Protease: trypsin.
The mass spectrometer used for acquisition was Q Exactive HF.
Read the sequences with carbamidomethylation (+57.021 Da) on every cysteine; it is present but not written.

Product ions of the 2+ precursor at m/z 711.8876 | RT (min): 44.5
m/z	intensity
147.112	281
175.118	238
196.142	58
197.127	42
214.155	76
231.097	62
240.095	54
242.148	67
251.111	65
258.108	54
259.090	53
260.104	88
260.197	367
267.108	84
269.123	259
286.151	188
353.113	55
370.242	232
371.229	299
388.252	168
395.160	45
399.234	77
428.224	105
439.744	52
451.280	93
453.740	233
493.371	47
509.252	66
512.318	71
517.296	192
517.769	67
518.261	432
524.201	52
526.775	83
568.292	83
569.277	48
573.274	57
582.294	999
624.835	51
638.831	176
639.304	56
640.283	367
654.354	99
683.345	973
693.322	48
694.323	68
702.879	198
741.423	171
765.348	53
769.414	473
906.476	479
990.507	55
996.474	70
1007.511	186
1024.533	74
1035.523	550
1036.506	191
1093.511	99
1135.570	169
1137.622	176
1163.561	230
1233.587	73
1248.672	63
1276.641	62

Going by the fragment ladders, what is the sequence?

The precursor m/z of 711.8876 at charge 2+ translates to a neutral mass of 1421.761 Da.

In the y series, reading runs from the C-terminus and begins at water plus a proton (19.018):
y1 147.112: +128.094 = K
y2 260.197: +113.085 = L/I
y3 388.252: +128.055 = Q
y4 517.296: +129.044 = E
y5 654.354: +137.058 = H
y ion 1024.533: +370.179 = a gap of unknown composition
y ion 1137.622: +113.089 = L/I
What remains between the final y ion and the whole peptide (MH+)? 285.15 = possibly E + R, or V + W

b-ion series, N-terminus onward, starting at 1.007 (a proton):
b2 286.151: +285.144 = possibly E + R, or V + W
b3 399.234: +113.083 = L/I
b4 512.318: +113.084 = L/I
b6 769.414: +257.096 = possibly C(+57.02) + P, or E + Q
b7 906.476: +137.062 = H
b8 1035.523: +129.047 = E
Gap between the last b ion and the whole peptide (MH+, less water): 369.23 = a gap of unknown composition

That gives {285.144}LL{257.096}HEQLK; these steps do not settle the rest. Leu and Ile weigh the same, so both are written L.

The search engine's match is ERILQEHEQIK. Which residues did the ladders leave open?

- ER: calculated 285.144, observed 285.144
- QE: calculated 257.101, observed 257.096
Peptide mass: 1421.763 Da (calculated).

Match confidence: probable
Alternative assignments: REILQEHEQIK (outside chance)
Ions assigned (best match): 147.112 is y1; 214.155 is int(LQ-CO); 240.095 is int(QE-H2O); 242.148 is int(LQ); 258.108 is int(QE); 260.197 is y2; 267.108 is int(EH); 269.123 is b2-NH3; 286.151 is b2; 370.242 is y3-H2O; 371.229 is y3-NH3; 388.252 is y3; 399.234 is b3; 453.740 is b7^2; 509.252 is b8-H2O^2; 512.318 is b4; 517.296 is y4; 518.261 is b8^2; 582.294 is b9^2; 638.831 is b10^2; 654.354 is y5; 702.879 is precursor-H2O^2; 741.423 is a6; 769.414 is b6; 906.476 is b7; 1007.511 is y8-NH3; 1024.533 is y8; 1035.523 is b8; 1137.622 is y9; 1163.561 is b9; 1248.672 is a10; 1276.641 is b10